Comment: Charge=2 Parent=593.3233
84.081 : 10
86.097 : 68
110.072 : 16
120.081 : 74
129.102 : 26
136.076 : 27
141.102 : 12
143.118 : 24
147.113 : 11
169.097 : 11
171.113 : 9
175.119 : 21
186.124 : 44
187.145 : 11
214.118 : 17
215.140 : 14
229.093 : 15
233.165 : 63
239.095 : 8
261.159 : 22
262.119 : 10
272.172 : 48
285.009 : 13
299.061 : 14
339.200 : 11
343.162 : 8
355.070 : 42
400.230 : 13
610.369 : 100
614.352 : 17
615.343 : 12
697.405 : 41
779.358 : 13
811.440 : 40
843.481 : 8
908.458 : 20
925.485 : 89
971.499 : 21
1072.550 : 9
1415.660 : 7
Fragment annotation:
86.097: immonium L/I
120.081: immonium F
175.119: y1
229.093: int. NN
233.165: a2
261.159: b2
262.119: int. FN
272.172: y2
339.200: int. PIQ
400.230: y3
610.369: y5
697.405: y6
811.440: y7
908.458: y8-NH3
925.485: y8
1072.550: y9
Best hit: LFNNSPIQPR
Estimated confidence: 0.99
Calculated monoisotopic mass: 1184.6302 Da
Mass error: +1.6 ppm
Explained intensity: 62%
Cleavages seen: 8 of 9
Protein: Coatomer subunit gamma (SMACR_05435, A0A8S8ZPL8)
Organism: Sordaria macrospora
Order taken from the database: P6-I7

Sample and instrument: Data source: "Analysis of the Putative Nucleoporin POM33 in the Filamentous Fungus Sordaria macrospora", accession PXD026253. Sample: Sordaria macrospora. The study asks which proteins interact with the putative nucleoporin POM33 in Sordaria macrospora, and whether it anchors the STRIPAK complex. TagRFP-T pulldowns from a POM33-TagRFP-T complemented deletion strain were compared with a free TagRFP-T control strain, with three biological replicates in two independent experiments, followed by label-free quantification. The sample: material: mycelium; medium: biomalt maize medium (BMM), liquid; time: 3 days growth; extract: anti-TagRFP-T pulldown, in-gel tryptic digest. Protease for the digest: trypsin. Tandem mass spectra were obtained on Q Exactive HF. Where isotope peaks gave a fragment's charge, it was converted to its singly charged m/z.